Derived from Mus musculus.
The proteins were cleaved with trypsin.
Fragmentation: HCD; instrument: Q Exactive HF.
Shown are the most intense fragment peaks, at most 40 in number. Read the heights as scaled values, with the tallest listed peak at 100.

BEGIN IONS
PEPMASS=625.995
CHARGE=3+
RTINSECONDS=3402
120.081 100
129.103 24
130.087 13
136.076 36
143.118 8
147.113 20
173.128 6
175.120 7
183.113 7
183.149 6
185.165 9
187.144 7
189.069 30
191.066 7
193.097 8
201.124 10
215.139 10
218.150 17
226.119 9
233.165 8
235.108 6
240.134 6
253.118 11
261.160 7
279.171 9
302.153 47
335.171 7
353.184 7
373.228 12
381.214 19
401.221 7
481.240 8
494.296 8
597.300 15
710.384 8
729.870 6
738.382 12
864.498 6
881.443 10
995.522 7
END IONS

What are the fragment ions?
{"y1 +K": 147.113, "y2 +A": 218.150, "y3 +Y": 381.214, "y4 +L": 494.296, "y8": 995.522, "y13++": 738.382, "b2 +MG": 189.069, "b3 +L": 302.153, "b4 +V": 401.221, "y1-H2O": 129.103, "y1-NH3": 130.087, "y2-NH3": 201.124, "y13-NH3++": 729.870, "a4": 373.228, "YA internal": 235.108, "PPGT internal": 353.184, "PPGTQ internal": 481.240, "Y immonium": 136.076}

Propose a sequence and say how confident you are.
MGLVPPGTQMEQLLYAK
Conf.: 99%
Lower-ranked matches: -